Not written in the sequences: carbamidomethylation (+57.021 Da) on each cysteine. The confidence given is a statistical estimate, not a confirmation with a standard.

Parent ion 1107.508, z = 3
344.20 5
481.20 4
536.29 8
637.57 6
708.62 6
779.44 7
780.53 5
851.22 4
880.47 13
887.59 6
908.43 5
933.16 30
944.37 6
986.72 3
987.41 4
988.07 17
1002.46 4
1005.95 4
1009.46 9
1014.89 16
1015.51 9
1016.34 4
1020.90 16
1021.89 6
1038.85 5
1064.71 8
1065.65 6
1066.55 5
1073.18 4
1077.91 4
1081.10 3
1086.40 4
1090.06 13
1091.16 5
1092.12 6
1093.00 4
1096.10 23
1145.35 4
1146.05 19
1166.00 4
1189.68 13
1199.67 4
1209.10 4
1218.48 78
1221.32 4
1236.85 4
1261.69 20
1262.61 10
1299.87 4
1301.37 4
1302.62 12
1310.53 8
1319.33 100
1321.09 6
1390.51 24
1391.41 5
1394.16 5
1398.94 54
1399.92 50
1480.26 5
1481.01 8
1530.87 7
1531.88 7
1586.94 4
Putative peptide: METYCNSGSTDTSSVIN[Deamidated]AVTHALTAATPYTR [highly likely]
Modifications: deamidation on N17
Calculated monoisotopic mass: 3319.4973 Da
Source protein: D-beta-hydroxybutyrate dehydrogenase, mitochondrial (Bdh1, Q80XN0)
Position in protein: 284-314
Neutral mass: 3319.502 Da
Fragment annotation: {"b3-H2O": 344.20, "y4": 536.29, "y7": 779.44, "y8": 880.47, "y27+++": 933.16, "y29-H2O+++": 1014.89, "y29+++": 1020.90, "y10": 1064.71, "y10 isotope": 1065.65, "y22++": 1146.05, "y23++": 1189.68, "y24-H2O++": 1209.10, "y24++ or a11": 1218.48, "y25++": 1261.69, "y12": 1302.62, "y27++": 1398.94, "y28++": 1480.26, "y29++": 1530.87}

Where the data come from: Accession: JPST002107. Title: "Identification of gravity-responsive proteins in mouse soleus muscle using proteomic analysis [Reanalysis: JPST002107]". The material is from Mus musculus. Digest: trypsin. Instrument: LTQ Orbitrap Elite (fragmentation by CID). Low-resolution MS/MS; allow 0.5 m/z on fragment masses.